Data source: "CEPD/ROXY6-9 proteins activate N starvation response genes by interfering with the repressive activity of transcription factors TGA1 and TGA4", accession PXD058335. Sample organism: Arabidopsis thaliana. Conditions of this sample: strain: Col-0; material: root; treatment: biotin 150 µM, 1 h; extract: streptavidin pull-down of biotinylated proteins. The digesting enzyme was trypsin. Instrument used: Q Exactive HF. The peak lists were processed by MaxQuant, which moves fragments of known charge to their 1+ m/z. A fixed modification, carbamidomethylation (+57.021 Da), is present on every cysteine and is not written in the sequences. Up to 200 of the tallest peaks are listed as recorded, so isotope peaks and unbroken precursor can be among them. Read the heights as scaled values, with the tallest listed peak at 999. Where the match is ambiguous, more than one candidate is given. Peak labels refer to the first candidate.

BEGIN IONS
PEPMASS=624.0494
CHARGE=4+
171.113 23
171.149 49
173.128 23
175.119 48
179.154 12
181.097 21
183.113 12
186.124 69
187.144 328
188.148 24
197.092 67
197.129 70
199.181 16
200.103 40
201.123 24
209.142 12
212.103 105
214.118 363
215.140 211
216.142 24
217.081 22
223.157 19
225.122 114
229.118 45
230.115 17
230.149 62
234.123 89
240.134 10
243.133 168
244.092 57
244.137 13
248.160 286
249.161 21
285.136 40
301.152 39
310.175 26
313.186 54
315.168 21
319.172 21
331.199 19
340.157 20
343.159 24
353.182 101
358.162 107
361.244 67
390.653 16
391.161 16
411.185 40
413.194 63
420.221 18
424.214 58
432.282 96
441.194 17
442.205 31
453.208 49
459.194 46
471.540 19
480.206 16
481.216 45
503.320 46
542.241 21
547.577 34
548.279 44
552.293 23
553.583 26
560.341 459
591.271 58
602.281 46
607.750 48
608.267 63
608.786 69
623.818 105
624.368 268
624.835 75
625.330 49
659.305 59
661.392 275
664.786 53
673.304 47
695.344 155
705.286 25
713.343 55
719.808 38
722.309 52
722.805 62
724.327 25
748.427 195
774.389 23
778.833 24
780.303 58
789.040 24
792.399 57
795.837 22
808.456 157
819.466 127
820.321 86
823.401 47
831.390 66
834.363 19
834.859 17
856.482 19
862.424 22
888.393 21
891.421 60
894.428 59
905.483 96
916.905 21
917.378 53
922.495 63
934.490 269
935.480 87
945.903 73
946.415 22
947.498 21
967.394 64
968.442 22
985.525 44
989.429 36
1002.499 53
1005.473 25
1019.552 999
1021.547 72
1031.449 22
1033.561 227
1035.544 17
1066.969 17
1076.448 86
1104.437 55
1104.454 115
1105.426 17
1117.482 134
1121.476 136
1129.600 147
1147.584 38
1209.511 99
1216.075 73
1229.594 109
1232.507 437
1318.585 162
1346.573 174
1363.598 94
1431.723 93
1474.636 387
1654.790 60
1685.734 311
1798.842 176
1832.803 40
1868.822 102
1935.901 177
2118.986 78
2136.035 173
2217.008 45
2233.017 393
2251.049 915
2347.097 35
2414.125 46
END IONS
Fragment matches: 248.160 is y2, 361.244 is y3, 432.282 is y4, 503.320 is y5, 560.341 is y6, 661.392 is y7, 331.199 is y7(2+), 808.456 is y8, 922.495 is y9, 1019.552 is y10, 1431.723 is y13, 831.390 is y15(2+), 1798.842 is y16, 1935.901 is y17, 968.442 is y17(2+), 2136.035 is y19, 2251.049 is y20, 243.133 is b2, 358.162 is b3, 695.344 is b6, 1209.511 is b10, 1346.573 is b11, 1474.636 is b12, 1685.734 is b14, 1832.803 is b15, 916.905 is b15(2+), 1031.449 is b18(2+), 1066.969 is b19(2+), 2347.097 is b21, 230.149 is y2-H2O, 905.483 is y9-NH3, 1129.600 is y11-H2O, 891.421 is y16-NH3(2+), 2118.986 is y19-NH3, 2233.017 is y20-H2O, 225.122 is b2-H2O, 340.157 is b3-H2O, 441.194 is b4-H2O, 664.786 is b11-H2O(2+), 834.363 is b14-H2O(2+), 215.140 is a2, 1318.585 is a11, 173.128 is int TV-CO, 183.113 is int TV-H2O, 200.103 is int GAA, 201.123 is int TV, 212.103 is int PN, 217.081 is int DT, 229.118 is int LD, 230.115 is int TGA, 285.136 is int FH, 301.152 is int TGAA, 313.186 is int GAAI, 413.194 is int FHQ, 453.208 is int DTVH, 216.142 is a2+i, 244.137 is b2+i, 249.161 is y2+i, 834.859 is b14-H2O(2+)+i
Interpretation: (fo)-TLDTVHHDDFHQPNFTGAAITK
Chance of being right: 0.80
Other contenders: T(fo)LDTVHHDDFHQPNFTGAAITK (prob. 0.05)
Precursor neutral mass: 2492.168 Da